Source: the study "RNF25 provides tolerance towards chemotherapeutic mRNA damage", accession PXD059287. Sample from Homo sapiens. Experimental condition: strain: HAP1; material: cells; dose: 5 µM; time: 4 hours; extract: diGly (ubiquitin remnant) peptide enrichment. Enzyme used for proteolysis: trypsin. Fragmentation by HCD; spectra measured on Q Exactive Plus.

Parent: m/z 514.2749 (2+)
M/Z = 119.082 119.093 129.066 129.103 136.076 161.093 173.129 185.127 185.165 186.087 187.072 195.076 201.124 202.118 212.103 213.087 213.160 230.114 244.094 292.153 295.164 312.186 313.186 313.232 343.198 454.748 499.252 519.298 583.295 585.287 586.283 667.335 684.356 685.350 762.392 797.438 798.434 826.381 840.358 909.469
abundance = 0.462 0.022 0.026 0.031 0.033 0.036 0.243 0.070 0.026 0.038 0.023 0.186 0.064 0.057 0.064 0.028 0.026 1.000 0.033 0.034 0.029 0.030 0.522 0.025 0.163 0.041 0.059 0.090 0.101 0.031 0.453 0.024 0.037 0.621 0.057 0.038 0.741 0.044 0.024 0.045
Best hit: TQIVSADQR(+10) (99%)
Molecular formula: C35[13C]6H72N10[15N]4O16
Precursor error: +1.9 ppm
Intensity explained: 70%
Bond coverage: 6 of 8
Protein's organism: Homo sapiens
Order not shown by the fragments: T1-Q2, A6-D7
Fragment matches: 230.114 b2; 798.434 y7; 685.350 y6; 313.186 y2; 586.283 y5; 343.198 b3; 185.127 y1; 212.103 b2-H2O; 499.252 y4; 202.118 a2; 909.469 y8-NH3; 454.748 y8-H2O++; 244.094 int. DQ; 213.087 b2-NH3; 213.160 int. IV; 185.165 int. IV-CO; 667.335 y6-H2O; 187.072 int. AD